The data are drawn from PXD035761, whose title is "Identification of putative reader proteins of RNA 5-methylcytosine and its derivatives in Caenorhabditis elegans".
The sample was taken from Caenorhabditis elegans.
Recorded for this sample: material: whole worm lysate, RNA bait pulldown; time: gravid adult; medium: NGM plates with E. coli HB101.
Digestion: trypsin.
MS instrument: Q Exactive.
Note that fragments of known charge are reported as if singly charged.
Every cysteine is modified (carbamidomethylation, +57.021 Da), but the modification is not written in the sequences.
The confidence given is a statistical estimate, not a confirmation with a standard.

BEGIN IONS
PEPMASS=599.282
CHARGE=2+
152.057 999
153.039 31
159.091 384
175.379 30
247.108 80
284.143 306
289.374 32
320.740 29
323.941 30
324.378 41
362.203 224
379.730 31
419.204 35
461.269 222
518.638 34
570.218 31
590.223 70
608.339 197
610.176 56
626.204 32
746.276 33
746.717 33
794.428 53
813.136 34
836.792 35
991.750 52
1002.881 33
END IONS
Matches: {"[Gln->pyro-Glu]-QYEWFVGGTK": "fairly high, 90%"}
Modified residues: cyclisation to pyroglutamate on the N-terminus
Intensity explained: 37%
Bonds covered: 3 of 9
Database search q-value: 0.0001
From protein: Chromodomain-helicase-DNA-binding protein 1 (chd-1, O17909)
Observed mass: 1196.549 Da
Residues the ladder does not order: Q1-W4, G7-K10
Assigned peaks:
mz,ion
159.09,immonium W
247.11,a2
362.20,y4
461.27,y5
590.22,b4
608.34,y6